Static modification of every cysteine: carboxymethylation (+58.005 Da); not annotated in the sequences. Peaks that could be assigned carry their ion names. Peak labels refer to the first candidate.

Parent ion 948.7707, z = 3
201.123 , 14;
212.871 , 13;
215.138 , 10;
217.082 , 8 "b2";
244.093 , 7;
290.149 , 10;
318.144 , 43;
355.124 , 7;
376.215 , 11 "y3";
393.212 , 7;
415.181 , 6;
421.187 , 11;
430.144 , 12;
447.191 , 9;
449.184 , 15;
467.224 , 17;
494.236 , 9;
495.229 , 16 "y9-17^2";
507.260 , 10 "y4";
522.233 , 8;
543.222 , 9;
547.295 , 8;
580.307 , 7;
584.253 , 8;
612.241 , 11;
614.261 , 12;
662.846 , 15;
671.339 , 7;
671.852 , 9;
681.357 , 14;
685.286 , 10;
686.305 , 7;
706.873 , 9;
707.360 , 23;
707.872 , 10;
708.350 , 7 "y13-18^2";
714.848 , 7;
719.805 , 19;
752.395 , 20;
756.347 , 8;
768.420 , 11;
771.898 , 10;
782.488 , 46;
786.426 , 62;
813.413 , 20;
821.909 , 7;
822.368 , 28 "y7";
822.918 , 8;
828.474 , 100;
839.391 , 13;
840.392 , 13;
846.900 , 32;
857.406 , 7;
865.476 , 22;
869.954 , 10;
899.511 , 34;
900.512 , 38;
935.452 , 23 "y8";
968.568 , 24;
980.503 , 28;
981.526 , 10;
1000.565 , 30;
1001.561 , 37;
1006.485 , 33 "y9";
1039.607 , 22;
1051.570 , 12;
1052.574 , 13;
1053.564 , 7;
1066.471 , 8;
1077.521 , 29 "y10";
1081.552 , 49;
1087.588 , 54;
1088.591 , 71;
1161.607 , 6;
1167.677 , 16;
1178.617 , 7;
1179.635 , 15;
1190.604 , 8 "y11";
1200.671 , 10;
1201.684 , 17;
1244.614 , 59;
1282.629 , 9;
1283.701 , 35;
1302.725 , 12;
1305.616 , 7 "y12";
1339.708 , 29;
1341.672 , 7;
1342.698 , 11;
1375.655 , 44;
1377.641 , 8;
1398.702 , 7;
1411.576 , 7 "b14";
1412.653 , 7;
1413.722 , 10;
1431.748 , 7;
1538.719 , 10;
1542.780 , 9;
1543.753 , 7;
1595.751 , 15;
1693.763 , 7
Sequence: SEPSSPDHGSSTIEQDLAALDAEMTQK
Reliability: fairly confident
Mods: none; Molecular formula: C116H186N32O49S; Mass error: +4.8 ppm; Bonds covered: 10 of 26
Probably co-isolated: GFPGYMYTDLATIYER (2+), giving y3 467.224, b5 522.233, y4 580.307, y5 681.357, y6 752.395, y7 865.476, y8 980.503, y9 1081.552, y10 1244.614, y11 1375.655, y12 1538.719

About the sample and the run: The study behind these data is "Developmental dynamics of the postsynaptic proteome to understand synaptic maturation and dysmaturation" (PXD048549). The study's record names Callithrix jacchus and Mus musculus. The sample: health: normal; time: adult; extract: postsynaptic density fraction. Cleavage enzyme: trypsin. Data were collected with HCD fragmentation on Q Exactive HF-X.